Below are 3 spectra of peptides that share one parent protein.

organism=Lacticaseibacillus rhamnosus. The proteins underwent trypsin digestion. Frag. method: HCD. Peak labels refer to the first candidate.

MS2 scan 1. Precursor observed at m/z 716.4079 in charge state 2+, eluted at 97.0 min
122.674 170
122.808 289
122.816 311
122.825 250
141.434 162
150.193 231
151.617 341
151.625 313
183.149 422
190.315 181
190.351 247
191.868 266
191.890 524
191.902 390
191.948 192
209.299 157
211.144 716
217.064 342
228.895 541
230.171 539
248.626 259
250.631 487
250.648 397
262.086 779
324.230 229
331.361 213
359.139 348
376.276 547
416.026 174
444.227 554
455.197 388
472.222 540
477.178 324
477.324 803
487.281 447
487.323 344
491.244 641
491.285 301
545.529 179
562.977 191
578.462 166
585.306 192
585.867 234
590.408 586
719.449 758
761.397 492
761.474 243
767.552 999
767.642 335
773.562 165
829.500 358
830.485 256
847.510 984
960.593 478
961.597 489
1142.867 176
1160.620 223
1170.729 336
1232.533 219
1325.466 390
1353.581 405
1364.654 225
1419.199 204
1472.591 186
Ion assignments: 376.276 is y_1, 477.324 is y_2, 590.408 is y_3, 719.449 is y_4, 847.510 is y_5, 960.593 is y_6, 1170.729 is y_8, 585.867 is y_8^2+, 262.086 is b_2, 359.139 is b_3, 472.222 is b_4, 585.306 is b_5, 829.500 is y_5-H2O, 830.485 is y_5-NH3, 455.197 is b_4-NH3, 444.227 is a_4, 324.230 is PLI internal, 230.171 is whole tag, 961.597 is y_6 iso1
Peptide: M(ox)NPLIQEITK(tmt)
Estimated confidence: secure

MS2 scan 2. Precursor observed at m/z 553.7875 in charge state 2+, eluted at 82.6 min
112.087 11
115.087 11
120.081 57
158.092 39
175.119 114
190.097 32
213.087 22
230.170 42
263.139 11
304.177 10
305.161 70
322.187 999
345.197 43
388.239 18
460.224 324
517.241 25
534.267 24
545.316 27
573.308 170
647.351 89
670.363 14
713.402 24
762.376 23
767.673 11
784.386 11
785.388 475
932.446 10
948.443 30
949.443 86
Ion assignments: 175.119 is y_1, 322.187 is y_2, 534.267 is y_4, 647.351 is y_5, 762.376 is y_6, 345.197 is b_1, 460.224 is b_2, 573.308 is b_3, 670.363 is b_4, 785.388 is b_5, 158.092 is y_1-NH3, 304.177 is y_2-H2O, 305.161 is y_2-NH3, 517.241 is y_4-NH3, 545.316 is a_3, 213.087 is PD internal, 112.087 is imm. R-NH3, 120.081 is imm. F, 230.170 is whole tag
Peptide: (tmt)-DDIPDFR
Estimated confidence: secure

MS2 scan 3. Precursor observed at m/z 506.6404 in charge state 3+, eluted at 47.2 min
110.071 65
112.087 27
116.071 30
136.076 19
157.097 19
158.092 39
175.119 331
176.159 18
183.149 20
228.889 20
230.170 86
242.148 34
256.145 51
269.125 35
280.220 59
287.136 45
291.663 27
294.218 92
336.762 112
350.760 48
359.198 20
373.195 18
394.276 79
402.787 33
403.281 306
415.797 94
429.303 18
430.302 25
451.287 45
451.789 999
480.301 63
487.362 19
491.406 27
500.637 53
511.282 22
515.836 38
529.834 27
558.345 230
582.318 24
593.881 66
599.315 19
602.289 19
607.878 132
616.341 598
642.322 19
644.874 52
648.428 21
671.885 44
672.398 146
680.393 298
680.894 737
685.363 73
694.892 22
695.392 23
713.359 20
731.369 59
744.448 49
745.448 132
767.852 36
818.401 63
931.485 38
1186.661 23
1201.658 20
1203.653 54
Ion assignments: 175.119 is y_1, 616.341 is y_6, 731.369 is y_7, 818.401 is y_8, 931.485 is y_9, 294.218 is b_1^2+, 350.760 is b_2^2+, 394.276 is b_3^2+, 451.789 is b_4^2+, 480.301 is b_5^2+, 529.834 is b_6^2+, 558.345 is b_7^2+, 607.878 is b_8^2+, 672.398 is b_9^2+, 158.092 is y_1-NH3, 287.136 is y_2-NH3, 599.315 is y_6-NH3, 713.359 is y_7-H2O, 500.637 is parent-H2O^3+, 157.097 is GV internal, 112.087 is imm. R-NH3, 230.170 is whole tag
Peptide: (tmt)-K(tmt)ISN(deam)GVGVER
Estimated confidence: secure

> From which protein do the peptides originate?
Large ribosomal subunit protein bL19 (rplS, A0A2A5L7A3).

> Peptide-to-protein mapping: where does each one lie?
MNPLIQEITK (1-10), DDIPDFR (15-21), KISNGVGVER (63-72).

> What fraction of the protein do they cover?
Of the 115 residues in the protein, the peptides cover 27, or 23%.